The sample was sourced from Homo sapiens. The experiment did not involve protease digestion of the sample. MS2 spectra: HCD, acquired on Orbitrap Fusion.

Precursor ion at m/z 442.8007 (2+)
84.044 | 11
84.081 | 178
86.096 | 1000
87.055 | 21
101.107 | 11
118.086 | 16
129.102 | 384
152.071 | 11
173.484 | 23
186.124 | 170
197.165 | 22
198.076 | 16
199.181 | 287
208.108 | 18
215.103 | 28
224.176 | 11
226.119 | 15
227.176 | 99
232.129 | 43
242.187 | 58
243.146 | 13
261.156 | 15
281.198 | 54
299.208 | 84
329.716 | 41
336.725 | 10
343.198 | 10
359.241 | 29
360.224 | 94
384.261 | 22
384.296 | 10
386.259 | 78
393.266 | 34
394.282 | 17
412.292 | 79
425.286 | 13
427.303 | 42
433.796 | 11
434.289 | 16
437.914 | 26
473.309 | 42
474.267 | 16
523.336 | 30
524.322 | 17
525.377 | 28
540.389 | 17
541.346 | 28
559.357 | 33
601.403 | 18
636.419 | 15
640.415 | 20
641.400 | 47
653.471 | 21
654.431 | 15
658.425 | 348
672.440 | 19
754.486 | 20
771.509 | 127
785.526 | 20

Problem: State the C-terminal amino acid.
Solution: Valine [V].

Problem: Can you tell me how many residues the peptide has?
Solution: 8 residues.

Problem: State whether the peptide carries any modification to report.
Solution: Nope.

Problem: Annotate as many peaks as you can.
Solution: y1 +V (118.086), y2 +N (232.129), y3 +K (360.224), y4 +I (473.309), y5 +K (601.403), y6 +G (658.425), y6²⁺ (329.716), y7 +L (771.509), y7²⁺ (386.259), b2 +IL (227.176), b4 +GK (412.292), b5 +I (525.377), b6 +K (653.471), b7²⁺ +N (384.261), y2-NH3 (215.103), y3-NH3 (343.198), y6-NH3 (641.400), y7-NH3 (754.486), b4-H2O (394.282), a2 (199.181), a4 (384.296), precursor-H2O²⁺ (433.796), precursor-NH3²⁺ (434.289), int GK (186.124), int KI (242.187), int KN (243.146), int LGK (299.208), int GKIK (427.303), immonium K-NH3 (84.081), immonium L/I (86.096), immonium N (87.055), immonium K (101.107)

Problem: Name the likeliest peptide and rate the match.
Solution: ILGKIKNV (confidence 99%)

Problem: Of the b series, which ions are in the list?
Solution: b2, b4, b5, b6 and b7.

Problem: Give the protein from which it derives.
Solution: S-methyl-5'-thioadenosine phosphorylase (MTAP, Q13126), residues 46 to 53.